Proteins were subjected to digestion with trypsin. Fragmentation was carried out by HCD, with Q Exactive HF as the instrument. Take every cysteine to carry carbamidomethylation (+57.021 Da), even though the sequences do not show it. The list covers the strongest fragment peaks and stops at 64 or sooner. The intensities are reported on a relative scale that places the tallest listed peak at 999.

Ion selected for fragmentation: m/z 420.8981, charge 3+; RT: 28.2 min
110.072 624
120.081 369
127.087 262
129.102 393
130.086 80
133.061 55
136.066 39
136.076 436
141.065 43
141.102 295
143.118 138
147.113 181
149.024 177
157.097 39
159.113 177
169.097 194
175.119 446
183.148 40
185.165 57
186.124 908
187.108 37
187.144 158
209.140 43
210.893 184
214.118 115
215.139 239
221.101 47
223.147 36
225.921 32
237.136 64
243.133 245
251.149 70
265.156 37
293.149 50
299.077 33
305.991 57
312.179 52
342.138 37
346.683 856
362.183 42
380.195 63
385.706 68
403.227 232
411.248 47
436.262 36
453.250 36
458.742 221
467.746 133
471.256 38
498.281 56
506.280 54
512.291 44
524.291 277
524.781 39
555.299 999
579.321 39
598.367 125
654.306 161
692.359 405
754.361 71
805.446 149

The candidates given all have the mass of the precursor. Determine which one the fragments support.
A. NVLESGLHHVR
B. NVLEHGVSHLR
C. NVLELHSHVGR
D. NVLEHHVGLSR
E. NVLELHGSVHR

NVLELHGSVHR, labeled E. Matched b and y ions per candidate: 7 for A, 7 for B, 9 for C, 6 for D and 12 for E.

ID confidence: 0.99
Ions assigned:
m/z 110.072: immonium H
m/z 159.113: internal SV-CO
m/z 169.097: internal SV-H2O
m/z 175.119: y1
m/z 186.124: a2
m/z 187.108: internal SV
m/z 209.140: internal VH-CO
m/z 214.118: b2
m/z 215.139: internal LE-CO
m/z 237.136: internal VH
m/z 243.133: internal LE
m/z 251.149: internal LH
m/z 312.179: y2
m/z 346.683: y6^2+
m/z 362.183: internal ELH-H2O
m/z 380.195: internal ELH
m/z 403.227: y7^2+
m/z 411.248: y3
m/z 458.742: y8-H2O^2+
m/z 467.746: y8^2+
m/z 498.281: y4
m/z 524.291: y9^2+
m/z 555.299: y5
m/z 692.359: y6
m/z 805.446: y7